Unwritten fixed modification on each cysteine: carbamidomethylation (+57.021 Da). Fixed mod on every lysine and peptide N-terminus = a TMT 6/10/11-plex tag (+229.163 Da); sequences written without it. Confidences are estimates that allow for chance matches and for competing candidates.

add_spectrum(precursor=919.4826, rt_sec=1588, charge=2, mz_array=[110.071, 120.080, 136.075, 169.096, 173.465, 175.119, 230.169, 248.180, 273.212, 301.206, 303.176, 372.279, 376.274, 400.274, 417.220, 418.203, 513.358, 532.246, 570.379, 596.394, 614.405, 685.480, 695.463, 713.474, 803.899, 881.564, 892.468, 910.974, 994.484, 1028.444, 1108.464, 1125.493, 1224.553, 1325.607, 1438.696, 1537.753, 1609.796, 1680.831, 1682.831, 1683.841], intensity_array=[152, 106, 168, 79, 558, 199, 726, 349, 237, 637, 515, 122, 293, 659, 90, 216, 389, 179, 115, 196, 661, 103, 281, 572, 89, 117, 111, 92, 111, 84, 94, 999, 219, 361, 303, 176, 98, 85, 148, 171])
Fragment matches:
| m/z | ion |
|---|---|
| 175.12 | y1 |
| 303.18 | y2 |
| 417.22 | y3 |
| 532.25 | y4 |
| 1028.44 | y8 |
| 1125.49 | y9 |
| 1224.55 | y10 |
| 1325.61 | y11 |
| 1438.70 | y12 |
| 1537.75 | y13 |
| 301.21 | b1 |
| 400.27 | b2 |
| 513.36 | b3 |
| 614.41 | b4 |
| 713.47 | b5 |
| 881.56 | b7 |
| 1108.46 | y9-NH3 |
| 596.39 | b4-H2O |
| 695.46 | b5-H2O |
| 273.21 | a1 |
| 372.28 | a2 |
| 685.48 | a5 |
| 910.97 | parent-NH3^2 |
| 169.10 | int. PA |
| 120.08 | Imm-F |
| 136.08 | Imm-Y |
| 230.17 | whole tag |
Peptide: AVITVPAYFN[+0.9840]DNQR (confidence 60%); alternatively AVITVPAYFNDN[+0.9840]QR (confidence 35%)
Organism: Chaetomium thermophilum

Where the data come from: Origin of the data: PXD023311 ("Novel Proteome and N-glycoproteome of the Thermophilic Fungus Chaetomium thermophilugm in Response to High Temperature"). The sample was obtained from Thermochaetoides thermophila. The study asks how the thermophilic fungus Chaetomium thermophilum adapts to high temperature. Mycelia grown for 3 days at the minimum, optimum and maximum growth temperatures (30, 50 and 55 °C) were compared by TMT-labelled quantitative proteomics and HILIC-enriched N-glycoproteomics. Recorded for this sample: strain: CGMCC 3.17990; material: mycelium; medium: CCM medium; time: 3 days growth; temperature: 30, 50 and 55 °C mixed in one TMT set; fraction: 6. The protease used was trypsin. The mass spectrometer used was Q Exactive Plus, with HCD as the fragmentation method.